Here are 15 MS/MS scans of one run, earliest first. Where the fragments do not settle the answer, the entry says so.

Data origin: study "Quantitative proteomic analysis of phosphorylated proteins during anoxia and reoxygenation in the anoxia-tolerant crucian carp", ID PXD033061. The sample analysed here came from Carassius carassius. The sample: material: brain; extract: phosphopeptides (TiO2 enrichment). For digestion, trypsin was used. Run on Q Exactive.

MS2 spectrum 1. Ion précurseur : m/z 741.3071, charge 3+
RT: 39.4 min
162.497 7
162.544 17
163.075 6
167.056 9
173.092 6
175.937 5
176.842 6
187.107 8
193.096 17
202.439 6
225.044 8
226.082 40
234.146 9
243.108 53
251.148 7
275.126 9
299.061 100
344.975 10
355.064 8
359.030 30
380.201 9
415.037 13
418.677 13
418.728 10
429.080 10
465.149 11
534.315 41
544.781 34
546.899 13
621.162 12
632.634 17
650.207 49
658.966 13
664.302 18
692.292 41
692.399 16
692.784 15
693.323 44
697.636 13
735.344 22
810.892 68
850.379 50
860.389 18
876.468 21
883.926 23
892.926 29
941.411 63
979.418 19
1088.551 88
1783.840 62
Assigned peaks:
y4: 534.315
y7: 876.468
y9: 1088.551
y9^2+: 544.781
b2: 243.108
y6-H2O^2+: 380.201
y16-H3PO4^2+: 941.411
b2-NH3: 226.082
Shortlist:
  NQYGS(+79.97)SHS(+79.97)LPDVQDHHIK (prob. 15%)
  NQYGS(+79.97)S(+79.97)HSLPDVQDHHIK (prob. 15%)
  NQYGSS(+79.97)HS(+79.97)LPDVQDHHIK (prob. 10%)
  NQY(+79.97)GS(+79.97)SHSLPDVQDHHIK (prob. 5%)
  none of these (prob. 55%)
Positional isomers that this scan does not fully resolve.

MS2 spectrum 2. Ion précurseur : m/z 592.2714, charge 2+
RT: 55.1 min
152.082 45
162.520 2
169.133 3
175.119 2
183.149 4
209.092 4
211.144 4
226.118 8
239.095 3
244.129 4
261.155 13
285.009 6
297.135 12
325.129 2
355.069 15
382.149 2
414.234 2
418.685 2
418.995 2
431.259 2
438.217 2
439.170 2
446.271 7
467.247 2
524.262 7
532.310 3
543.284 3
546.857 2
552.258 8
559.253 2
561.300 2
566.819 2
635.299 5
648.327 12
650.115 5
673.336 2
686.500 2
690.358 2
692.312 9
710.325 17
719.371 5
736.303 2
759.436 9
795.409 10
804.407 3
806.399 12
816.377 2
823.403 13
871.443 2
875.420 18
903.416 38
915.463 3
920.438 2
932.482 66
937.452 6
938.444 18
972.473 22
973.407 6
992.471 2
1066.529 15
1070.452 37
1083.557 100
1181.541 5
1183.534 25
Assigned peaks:
y1: 175.119
y4: 446.271
y5: 561.300
y6: 648.327
y7: 719.371
y8: 806.399
y9: 973.407
y10: 1070.452
b2: 211.144
y9-H3PO4: 875.420
y9-H3PO4^2+: 438.217
y10-H3PO4: 972.473
a2: 183.149
p-H3PO4^2+: 543.284
p: 1183.534
Shortlist:
  LPS(+79.97)SASDLASR (prob. 98%)
Mods: phosphorylation on S3
Chemical formula: C45H79N14O21P
Monoisotopic mass: 1182.5282 Da

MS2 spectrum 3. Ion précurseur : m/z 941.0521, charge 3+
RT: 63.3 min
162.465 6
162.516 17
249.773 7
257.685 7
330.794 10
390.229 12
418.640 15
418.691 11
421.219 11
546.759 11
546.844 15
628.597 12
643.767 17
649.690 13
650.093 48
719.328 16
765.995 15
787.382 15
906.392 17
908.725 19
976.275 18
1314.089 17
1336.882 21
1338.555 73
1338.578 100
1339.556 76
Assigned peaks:
y4: 390.229
y7: 787.382
y12: 1338.555
y13^2+: 719.328
b12-H3PO4^2+: 643.767
y12 iso1: 1339.556
Shortlist:
  VEKDTGS(+79.97)DDDELVSGDYEMEHSGVK (prob. 40%)
  VEKDT(+79.97)GSDDDELVSGDYEMEHSGVK (prob. 20%)
  none of these (prob. 40%)
Positional isomers that this scan does not fully resolve.

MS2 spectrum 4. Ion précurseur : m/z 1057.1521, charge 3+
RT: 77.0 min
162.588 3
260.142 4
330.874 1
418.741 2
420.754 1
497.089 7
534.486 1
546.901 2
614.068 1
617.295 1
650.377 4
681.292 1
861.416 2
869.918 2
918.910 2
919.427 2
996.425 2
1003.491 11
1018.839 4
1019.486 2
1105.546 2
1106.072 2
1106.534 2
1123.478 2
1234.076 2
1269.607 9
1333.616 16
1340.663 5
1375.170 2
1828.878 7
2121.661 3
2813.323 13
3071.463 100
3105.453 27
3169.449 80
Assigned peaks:
y6: 681.292
y10: 1123.478
y12: 1333.616
y17: 1828.878
y21^2+: 1105.546
b2: 260.142
b17^2+: 918.910
y6-CH4SO: 617.295
y12-CH4SO: 1269.607
b17-H3PO4^2+: 869.918
p: 3169.449
Shortlist:
  KMS(+79.97)FEGAEGRPAPPTSLPLQGQEGM(+15.99)SSQR (prob. 90%)
Mods: phosphorylation on S3 and oxidation on M25
Chemical formula: C129H210N39O48PS2
Monoisotopic mass: 3168.4369 Da

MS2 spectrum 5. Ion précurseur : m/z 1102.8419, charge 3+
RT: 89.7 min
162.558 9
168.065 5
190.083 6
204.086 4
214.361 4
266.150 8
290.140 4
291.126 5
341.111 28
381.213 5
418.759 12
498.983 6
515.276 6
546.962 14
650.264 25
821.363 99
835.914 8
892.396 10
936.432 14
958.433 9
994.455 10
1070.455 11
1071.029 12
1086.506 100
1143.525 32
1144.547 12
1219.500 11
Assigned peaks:
y2: 190.083
y3: 291.126
y9: 821.363
y10: 892.396
y12: 1086.506
y13: 1143.525
internal PPA: 266.150
Shortlist:
  TVSS(+79.97)PTHVGISSSSLSANSAAAAGPPAPASSSTTGN (prob. 15%)
  TVSSPTHVGISSSSLSANS(+79.97)AAAAGPPAPASSSTTGN (prob. 5%)
  TVSSPTHVGISSSSLS(+79.97)ANSAAAAGPPAPASSSTTGN (prob. 5%)
  TVSSPTHVGISSSS(+79.97)LSANSAAAAGPPAPASSSTTGN (prob. 5%)
  none of these (prob. 70%)
Positional isomers that this scan does not fully resolve.

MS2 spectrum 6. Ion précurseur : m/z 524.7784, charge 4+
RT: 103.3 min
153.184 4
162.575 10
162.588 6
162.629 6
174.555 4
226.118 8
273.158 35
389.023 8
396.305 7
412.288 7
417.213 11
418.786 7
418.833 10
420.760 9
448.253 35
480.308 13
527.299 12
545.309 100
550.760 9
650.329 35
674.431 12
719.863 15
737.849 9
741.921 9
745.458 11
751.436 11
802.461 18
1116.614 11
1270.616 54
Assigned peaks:
y4: 448.253
y5: 545.309
y5^2+: 273.158
b9^2+: 550.760
b11: 1270.616
b13^2+: 719.863
b2-H2O: 226.118
Shortlist:
  DKS(+79.97)PERPPLLGPALPPGFK (prob. 90%)
Mods: phosphorylation on S3
Chemical formula: C94H151N24O28P
Monoisotopic mass: 2095.0867 Da

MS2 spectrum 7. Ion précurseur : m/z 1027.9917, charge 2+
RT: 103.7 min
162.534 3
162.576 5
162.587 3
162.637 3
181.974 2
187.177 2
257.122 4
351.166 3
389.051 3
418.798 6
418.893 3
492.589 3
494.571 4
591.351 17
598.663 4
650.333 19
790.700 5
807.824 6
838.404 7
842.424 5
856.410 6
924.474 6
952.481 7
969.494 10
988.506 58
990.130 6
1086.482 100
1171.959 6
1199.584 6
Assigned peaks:
y5: 591.351
y10: 1086.482
y11: 1199.584
b8: 856.410
b9: 969.494
y10-H3PO4: 988.506
b8-H2O: 838.404
b9-NH3: 952.481
internal QQ: 257.122
Shortlist:
  VDQQGNTLLPSSGS(+79.97)PTFVK (prob. 40%)
  VDQQGNTLLPSS(+79.97)GSPTFVK (prob. 10%)
  VDQQGNTLLPS(+79.97)SGSPTFVK (prob. 10%)
  none of these (prob. 40%)
Positional isomers that this scan does not fully resolve.

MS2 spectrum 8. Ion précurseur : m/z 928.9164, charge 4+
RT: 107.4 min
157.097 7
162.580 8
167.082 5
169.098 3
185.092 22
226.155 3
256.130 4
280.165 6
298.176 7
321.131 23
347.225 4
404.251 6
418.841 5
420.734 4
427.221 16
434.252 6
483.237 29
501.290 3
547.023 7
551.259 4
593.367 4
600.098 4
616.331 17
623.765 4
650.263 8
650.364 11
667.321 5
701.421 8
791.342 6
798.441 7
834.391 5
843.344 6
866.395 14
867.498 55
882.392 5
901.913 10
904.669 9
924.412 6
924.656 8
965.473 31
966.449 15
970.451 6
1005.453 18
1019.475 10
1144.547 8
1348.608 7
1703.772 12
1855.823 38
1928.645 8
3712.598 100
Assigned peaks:
y3: 347.225
y6: 701.421
y8: 965.473
y8^2+: 483.237
y18^2+: 1005.453
y23^3+: 866.395
y26^3+: 970.451
b2: 185.092
b3: 298.176
b4: 427.221
b9: 1019.475
b15: 1703.772
b16^2+: 901.913
b17^2+: 966.449
y8-H3PO4: 867.498
y8-H3PO4^2+: 434.252
y12-H2O^2+: 667.321
y16-H2O^2+: 882.392
b2-H2O: 167.082
b3-H2O: 280.165
a2: 157.097
p-H2O^4+: 924.412
p-NH3^4+: 924.656
internal KP: 226.155
Shortlist:
  PSIEFDDSKPSWADQVEEEGDEGSLPS(+79.97)PKETVK (prob. 90%)
Mods: phosphorylation on S27
Chemical formula: C157H239N38O64P
Monoisotopic mass: 3711.6353 Da

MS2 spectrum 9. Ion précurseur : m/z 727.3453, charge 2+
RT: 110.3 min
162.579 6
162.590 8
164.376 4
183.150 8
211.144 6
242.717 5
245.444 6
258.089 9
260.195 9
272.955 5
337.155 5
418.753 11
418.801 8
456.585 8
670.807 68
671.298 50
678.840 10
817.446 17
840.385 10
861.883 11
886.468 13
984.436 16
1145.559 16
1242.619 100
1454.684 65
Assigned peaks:
y2: 260.195
y7: 817.446
y8: 984.436
y11^2+: 670.807
b2: 211.144
y8-H3PO4: 886.468
y10-H3PO4: 1145.559
y11-H3PO4: 1242.619
a2: 183.150
internal PC(+57.02): 258.089
Shortlist:
  IPC(+57.02)VS(+79.97)PETVMLK (prob. 90%)
Mods: carbamidomethylation on C3 and phosphorylation on S5
Chemical formula: C60H105N14O21PS2
Monoisotopic mass: 1452.6758 Da

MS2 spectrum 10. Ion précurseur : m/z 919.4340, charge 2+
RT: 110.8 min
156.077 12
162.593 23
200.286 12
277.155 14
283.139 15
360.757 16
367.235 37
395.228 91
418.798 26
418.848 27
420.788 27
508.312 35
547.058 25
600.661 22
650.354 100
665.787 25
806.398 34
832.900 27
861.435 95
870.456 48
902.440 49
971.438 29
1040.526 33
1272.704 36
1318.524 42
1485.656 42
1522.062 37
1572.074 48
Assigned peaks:
y8: 902.440
y11^2+: 665.787
b4: 395.228
b5: 508.312
a4: 367.235
p-H3PO4^2+: 870.456
Shortlist:
  (-17.03)-QLGLIFNS(+79.97)PHESPAHK (prob. 60%)
  none of these (prob. 40%)

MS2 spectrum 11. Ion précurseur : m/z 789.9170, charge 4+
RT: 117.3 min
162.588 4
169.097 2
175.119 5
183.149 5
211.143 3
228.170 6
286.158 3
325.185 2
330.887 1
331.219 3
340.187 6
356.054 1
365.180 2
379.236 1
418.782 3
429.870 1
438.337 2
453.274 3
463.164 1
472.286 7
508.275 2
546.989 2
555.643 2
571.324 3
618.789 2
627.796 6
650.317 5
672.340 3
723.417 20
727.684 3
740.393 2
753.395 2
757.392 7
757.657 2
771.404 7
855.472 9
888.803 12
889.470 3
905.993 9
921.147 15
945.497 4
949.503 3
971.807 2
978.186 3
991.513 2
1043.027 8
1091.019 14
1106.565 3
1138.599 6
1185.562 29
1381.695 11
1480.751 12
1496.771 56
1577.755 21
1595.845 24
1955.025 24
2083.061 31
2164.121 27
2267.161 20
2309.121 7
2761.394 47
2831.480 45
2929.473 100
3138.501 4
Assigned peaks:
y1: 175.119
y4: 472.286
y8: 991.513
y18^2+: 1091.019
y18^3+: 727.684
y19: 2309.121
y23: 2761.394
y23^3+: 921.147
y25: 2929.473
b2: 228.170
y18-H3PO4: 2083.061
y25-H3PO4: 2831.480
b2-NH3: 211.143
b4-NH3: 379.236
internal PA: 169.097
internal PLE: 340.187
internal PLEI: 453.274
internal PAPLE: 508.275
Shortlist:
  VKPAPLEIKPLAEWEEYTAPVRS(+79.97)PVTR (prob. 75%)
  VKPAPLEIKPLAEWEEY(+79.97)TAPVRSPVTR (prob. 10%)
  none of these (prob. 15%)
Positional isomers that this scan does not fully resolve.

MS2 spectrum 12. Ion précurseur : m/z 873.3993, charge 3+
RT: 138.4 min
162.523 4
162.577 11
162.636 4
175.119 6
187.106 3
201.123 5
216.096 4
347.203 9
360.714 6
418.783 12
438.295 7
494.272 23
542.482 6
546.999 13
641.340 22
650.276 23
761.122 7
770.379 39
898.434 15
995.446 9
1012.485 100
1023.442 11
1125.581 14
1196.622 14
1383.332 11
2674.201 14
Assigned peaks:
y1: 175.119
y3: 347.203
y4: 494.272
y5: 641.340
y6: 770.379
y7: 898.434
y8: 1012.485
b2: 201.123
Shortlist:
  LSYDKVDFS(+79.97)SAEAINQEFFATR (prob. 40%)
  LSYDKVDFSS(+79.97)AEAINQEFFATR (prob. 40%)
  none of these (prob. 20%)
Positional isomers that this scan does not fully resolve.

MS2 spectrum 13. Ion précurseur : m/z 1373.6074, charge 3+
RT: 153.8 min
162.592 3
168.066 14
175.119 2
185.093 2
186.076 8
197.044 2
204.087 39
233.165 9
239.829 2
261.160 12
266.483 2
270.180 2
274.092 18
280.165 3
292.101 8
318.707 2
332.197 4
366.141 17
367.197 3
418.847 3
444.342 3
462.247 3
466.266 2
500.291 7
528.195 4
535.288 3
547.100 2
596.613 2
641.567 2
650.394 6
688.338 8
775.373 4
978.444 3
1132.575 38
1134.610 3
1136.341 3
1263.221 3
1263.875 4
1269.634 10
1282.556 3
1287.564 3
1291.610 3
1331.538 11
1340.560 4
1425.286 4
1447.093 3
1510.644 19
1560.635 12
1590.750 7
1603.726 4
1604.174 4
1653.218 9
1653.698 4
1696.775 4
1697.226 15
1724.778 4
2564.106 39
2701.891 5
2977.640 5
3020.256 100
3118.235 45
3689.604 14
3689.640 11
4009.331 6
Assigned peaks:
y1: 175.119
y3: 462.247
y5: 688.338
y6: 775.373
y9: 1132.575
y10: 1269.634
y13: 1724.778
y20^2+: 1331.538
y24: 3118.235
b2: 261.160
b3: 332.197
y20-H3PO4: 2564.106
y20-H3PO4^2+: 1282.556
y24-H3PO4: 3020.256
y24-H3PO4^2+: 1510.644
y27-H3PO4^2+: 1653.218
y31-H3PO4: 3689.640
a2: 233.165
internal PS: 185.093
Shortlist:
  FLAPSISVSVPEDDPYHS(+79.97)DEEYYEHPLFSPEWTR (prob. 90%)
Mods: phosphorylation on S18
Chemical formula: C186H257N42O63P
Monoisotopic mass: 4117.7935 Da

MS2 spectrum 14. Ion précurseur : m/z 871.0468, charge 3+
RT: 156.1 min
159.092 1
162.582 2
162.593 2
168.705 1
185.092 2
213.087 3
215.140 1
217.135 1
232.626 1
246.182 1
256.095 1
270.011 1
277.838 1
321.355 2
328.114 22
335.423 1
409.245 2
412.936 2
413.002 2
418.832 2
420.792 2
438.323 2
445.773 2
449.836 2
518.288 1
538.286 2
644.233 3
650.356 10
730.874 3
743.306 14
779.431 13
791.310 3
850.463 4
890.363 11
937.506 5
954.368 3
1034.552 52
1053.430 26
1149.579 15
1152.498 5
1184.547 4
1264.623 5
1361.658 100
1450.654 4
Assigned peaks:
y2: 246.182
y3: 409.245
y4: 538.286
y7: 779.431
y10: 1034.552
y11: 1149.579
y13: 1361.658
y14^2+: 730.874
b6-H3PO4: 644.233
b7-H3PO4: 743.306
b8-H3PO4: 890.363
b9-H3PO4: 1053.430
b10-H3PO4: 1152.498
internal SP: 185.092
internal PD: 213.087
internal PDD: 328.114
Shortlist:
  VGS(+79.97)EEC(+57.02)VFYVPDDASPGALEYVK (prob. 99%)
Mods: phosphorylation on S3 and carbamidomethylation on C6
Chemical formula: C113H168N25O42PS
Monoisotopic mass: 2610.1237 Da

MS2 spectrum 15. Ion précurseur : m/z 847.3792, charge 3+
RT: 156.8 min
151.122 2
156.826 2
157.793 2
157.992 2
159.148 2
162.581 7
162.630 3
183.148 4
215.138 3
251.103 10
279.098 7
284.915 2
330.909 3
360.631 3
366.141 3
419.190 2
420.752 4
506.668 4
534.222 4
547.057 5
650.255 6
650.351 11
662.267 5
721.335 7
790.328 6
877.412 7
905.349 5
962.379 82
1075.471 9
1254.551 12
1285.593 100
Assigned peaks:
y3: 419.190
y4: 534.222
y5: 662.267
y6: 790.328
y7: 905.349
y8: 962.379
y9: 1075.471
y11: 1285.593
b2: 279.098
b6: 721.335
a2: 251.103
internal IT: 215.138
Shortlist:
  DYITEVVGC(+57.02)SMPLIGDQQDEDR (prob. 90%)
Mods: carbamidomethylation on C9
Chemical formula: C105H166N28O41S2
Monoisotopic mass: 2539.1207 Da